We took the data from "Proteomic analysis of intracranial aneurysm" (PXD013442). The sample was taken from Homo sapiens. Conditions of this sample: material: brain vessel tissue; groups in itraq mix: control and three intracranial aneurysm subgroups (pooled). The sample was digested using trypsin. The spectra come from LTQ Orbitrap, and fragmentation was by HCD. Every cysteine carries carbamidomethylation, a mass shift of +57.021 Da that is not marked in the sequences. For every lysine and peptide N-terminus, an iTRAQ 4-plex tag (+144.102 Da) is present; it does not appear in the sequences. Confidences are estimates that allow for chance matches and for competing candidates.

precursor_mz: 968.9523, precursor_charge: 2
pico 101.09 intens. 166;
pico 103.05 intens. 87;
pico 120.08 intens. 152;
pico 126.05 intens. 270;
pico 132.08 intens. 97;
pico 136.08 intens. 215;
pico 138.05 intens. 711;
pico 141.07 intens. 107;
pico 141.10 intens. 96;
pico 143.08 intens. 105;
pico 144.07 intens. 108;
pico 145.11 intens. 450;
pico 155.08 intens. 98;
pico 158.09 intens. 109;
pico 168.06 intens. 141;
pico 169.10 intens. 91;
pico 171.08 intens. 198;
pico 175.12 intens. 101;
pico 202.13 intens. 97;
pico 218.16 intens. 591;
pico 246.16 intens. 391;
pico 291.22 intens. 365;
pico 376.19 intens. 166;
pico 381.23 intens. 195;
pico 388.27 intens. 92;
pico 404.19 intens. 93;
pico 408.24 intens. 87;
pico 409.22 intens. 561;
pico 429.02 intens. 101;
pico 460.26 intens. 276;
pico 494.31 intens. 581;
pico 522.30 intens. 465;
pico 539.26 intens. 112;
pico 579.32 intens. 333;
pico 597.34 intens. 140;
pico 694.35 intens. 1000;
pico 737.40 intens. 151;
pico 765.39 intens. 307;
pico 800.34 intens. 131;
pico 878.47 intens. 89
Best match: TYLGN(+0.98)ALVCTCYGGSR
Confidence in the match: high, 99%
Formula: C79[13C]3H129N22[15N]O27S2
Theoretical neutral mass: 1935.8941 Da
Mass error: -2.1 ppm
Share of listed intensity explained: 62%
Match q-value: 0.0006
Protein: Fibronectin (FN1, P02751)
Organism: Homo sapiens
Measured neutral mass: 1935.890 Da
Order not shown by the fragments: V8-C9, T10-C11, G13-S15
Marked peaks: y1 175.12 | y4 376.19 | y5 539.26 | y7 800.34 | b1 246.16 | b2 409.22 | b3 522.30 | b4 579.32 | b5 694.35 | b6 765.39 | b7 878.47 | y1-NH3 158.09 | a1 218.16 | a2 381.23 | a3 494.31 | a6 737.40 | imm(Y) 136.08 | intact tag 145.11